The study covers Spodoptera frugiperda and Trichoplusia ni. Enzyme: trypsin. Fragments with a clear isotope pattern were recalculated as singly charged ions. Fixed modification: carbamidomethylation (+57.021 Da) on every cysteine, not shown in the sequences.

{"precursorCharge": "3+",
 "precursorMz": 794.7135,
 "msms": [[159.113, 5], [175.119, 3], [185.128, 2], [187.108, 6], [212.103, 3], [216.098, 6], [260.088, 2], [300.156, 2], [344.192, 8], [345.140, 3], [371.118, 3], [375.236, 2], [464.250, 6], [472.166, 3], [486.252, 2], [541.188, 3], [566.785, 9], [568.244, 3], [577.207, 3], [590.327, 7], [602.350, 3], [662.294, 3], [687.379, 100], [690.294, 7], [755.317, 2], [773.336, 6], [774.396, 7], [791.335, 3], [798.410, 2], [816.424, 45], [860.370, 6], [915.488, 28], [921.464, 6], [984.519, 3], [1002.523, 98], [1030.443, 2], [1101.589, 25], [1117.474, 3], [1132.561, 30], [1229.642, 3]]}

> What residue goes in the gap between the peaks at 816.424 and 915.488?
The gap amounts to 99.064; the matching residue is valine (V) at residue mass 99.068.

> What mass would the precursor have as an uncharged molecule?
Take the m/z, subtract 1.00728, multiply what remains by 3, and you get 2381.119 Da.

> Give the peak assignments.
* 175.119 = y_1
* 375.236 = y_3
* 590.327 = y_5
* 687.379 = y_6
* 344.192 = y_6++
* 816.424 = y_7
* 915.488 = y_8
* 1002.523 = y_9
* 1101.589 = y_10
* 1229.642 = y_11
* 260.088 = b_3
* 577.207 = b_6
* 690.294 = b_7
* 791.335 = b_8
* 798.410 = y_7-H2O
* 984.519 = y_9-H2O
* 371.118 = b_4-H2O
* 472.166 = b_5-H2O
* 773.336 = b_8-H2O
* 860.370 = b_9-H2O
* 159.113 = internal-VS-CO
* 187.108 = internal-VS
* 216.098 = internal-SQ

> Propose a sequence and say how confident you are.
N[Deamidated]GSETSLTSSTSQVSVEPSQSLR
Conf.: 0.98